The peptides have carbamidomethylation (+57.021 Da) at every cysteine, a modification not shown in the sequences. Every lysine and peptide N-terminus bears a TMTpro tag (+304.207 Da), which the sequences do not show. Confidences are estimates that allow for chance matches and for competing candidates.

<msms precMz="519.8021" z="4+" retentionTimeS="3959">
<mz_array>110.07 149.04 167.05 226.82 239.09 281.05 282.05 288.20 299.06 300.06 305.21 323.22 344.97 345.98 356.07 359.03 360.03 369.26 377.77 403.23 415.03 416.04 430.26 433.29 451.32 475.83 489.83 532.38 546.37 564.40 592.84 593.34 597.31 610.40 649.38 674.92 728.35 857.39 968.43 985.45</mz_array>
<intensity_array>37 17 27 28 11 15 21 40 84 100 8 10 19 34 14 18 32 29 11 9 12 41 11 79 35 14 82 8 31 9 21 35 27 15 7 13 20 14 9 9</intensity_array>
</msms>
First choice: KQLLQEMGHDLR
How sure: confident
PTMs: only the fixed ones
Precursor error: -0.7 ppm
Share of listed intensity explained: 40%
Bonds covered: 9 of 11
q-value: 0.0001
Precursor neutral mass: 2075.179 Da
Order taken from the database: G8-H9, L11-R12
What each peak is: 110.07 = imm(H) | 288.20 = y2 | 305.21 = cleaved tag | 369.26 = b1 2+ | 403.23 = y3 | 433.29 = b2 2+ | 489.83 = b3 2+ | 546.37 = b4 2+ | 597.31 = y5 | 610.40 = b5 2+ | 674.92 = b6 2+ | 728.35 = y6 | 857.39 = y7 | 968.43 = y8-NH3 | 985.45 = y8

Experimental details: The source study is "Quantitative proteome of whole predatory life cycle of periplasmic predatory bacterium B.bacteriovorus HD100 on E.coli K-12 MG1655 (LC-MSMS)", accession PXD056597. Sample origin: Bdellovibrio bacteriovorus HD100. Sample conditions: strain: HD100 and K-12 MG1655; material: cell pellet; genotype: wild type; medium: Ca/HEPES buffer. The proteins had been digested by trypsin. Mass spectrometer used: Orbitrap Fusion Lumos.